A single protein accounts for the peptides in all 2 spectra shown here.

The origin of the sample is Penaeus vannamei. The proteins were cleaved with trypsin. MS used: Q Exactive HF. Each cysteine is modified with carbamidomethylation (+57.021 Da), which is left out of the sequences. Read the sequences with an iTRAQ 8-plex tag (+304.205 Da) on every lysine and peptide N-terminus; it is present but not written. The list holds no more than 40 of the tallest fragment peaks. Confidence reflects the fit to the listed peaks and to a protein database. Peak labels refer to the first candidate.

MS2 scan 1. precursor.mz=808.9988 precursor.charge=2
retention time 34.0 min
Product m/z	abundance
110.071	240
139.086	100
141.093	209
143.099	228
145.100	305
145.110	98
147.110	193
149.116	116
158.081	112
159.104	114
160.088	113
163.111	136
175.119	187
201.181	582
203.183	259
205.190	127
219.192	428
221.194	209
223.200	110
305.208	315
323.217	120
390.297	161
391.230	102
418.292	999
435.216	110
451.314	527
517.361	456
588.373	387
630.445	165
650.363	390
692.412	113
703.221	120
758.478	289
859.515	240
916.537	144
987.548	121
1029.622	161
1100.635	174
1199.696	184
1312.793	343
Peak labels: 451.314 y1, 588.373 y2, 758.478 y4, 987.548 y6, 1100.635 y7, 1199.696 y8, 418.292 b1, 517.361 b2, 630.445 b3, 859.515 b5, 916.537 b6, 1029.622 b7, 390.297 a1, 110.071 H immonium, 305.208 whole tag
Peptide: LVLNDGIHK (99%)

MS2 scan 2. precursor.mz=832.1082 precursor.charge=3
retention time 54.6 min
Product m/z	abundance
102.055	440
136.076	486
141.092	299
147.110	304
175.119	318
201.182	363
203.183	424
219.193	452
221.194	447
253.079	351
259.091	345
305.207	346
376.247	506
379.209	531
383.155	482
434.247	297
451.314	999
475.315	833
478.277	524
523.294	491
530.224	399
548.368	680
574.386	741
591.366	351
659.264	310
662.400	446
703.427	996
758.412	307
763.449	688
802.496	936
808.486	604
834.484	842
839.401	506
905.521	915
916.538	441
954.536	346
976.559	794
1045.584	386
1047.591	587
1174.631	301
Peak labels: 175.119 y1, 379.209 y3, 478.277 y4, 591.366 y5, 662.400 y6, 763.449 y7, 834.484 y8, 905.521 y9, 976.559 y10, 1047.591 y11, 376.247 b1, 475.315 b2, 574.386 b3, 703.427 b4, 802.496 b5, 916.538 b6, 1045.584 b7, 1174.631 b8, 259.091 internal EE, 102.055 E immonium
Peptide: AVVEVNEEGSEAAAATALVFGR (99%)

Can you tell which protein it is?
Putative serine proteinase inhibitor (C7M84_022165, A0A3R7QNE7).

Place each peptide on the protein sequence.
LVLNDGIHK (304-312), AVVEVNEEGSEAAAATALVFGR (313-334).

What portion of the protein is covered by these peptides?
Residues covered: 31; residues in the protein: 369; coverage: 8%.